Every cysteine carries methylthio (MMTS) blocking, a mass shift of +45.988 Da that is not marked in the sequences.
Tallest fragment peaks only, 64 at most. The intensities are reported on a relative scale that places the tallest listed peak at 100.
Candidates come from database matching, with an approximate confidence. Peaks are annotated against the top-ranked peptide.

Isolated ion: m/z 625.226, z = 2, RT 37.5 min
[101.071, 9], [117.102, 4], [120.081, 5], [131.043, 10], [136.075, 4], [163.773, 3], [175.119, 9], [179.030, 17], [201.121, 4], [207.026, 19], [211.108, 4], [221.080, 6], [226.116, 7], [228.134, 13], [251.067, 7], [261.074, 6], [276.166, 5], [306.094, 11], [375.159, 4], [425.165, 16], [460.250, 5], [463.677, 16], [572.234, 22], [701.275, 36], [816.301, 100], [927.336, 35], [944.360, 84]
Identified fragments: 175.119 -> y1, 276.166 -> y2, 425.165 -> y3, 572.234 -> y4, 701.275 -> y5, 816.301 -> y6, 944.360 -> y7, 207.026 -> b2, 306.094 -> b3, 927.336 -> y7-NH3, 463.677 -> y7-H2O++, 179.030 -> a2, 228.134 -> int(VQ), 101.071 -> imm. Q, 120.081 -> imm. F
ID: GCVQDEFCTR, very high
Modifications: only the fixed ones; Molecular formula: C48H76N14O17S4; Intensity explained: 86%; Source protein: Ly6/PLAUR domain-containing protein 3 (LYPD3, O95274); Taxon: Homo sapiens; Neutral mass: 1248.437 Da; Stretches of unproven order: G1-C2

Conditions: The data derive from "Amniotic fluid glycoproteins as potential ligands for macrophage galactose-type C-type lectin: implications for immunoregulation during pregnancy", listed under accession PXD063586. The sample is from Homo sapiens. Experimental condition: material: amniotic fluid. Enzymatic digestion was performed using trypsin. The data come from Orbitrap Exploris 480.